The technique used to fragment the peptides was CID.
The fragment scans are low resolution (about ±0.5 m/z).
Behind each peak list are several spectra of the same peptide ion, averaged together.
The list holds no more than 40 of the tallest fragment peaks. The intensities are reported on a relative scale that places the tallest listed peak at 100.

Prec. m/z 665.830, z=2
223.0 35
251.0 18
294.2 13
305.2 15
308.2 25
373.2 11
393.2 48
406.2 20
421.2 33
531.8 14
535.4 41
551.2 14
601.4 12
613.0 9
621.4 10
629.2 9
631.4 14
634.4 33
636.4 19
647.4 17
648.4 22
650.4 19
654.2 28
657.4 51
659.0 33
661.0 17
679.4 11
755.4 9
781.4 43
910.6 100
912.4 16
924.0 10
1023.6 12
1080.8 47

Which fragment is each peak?
305.2: y3
406.2: y4
535.4: y5
634.4: y6
781.4: y7
910.6: y8
1023.6: y9
1080.8: y10
251.0: b2
308.2: b3
421.2: b4
679.4: b6-H2O
223.0: a2
393.2: a4

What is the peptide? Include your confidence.
SYGIEFVETSAK
ID confidence: 0.99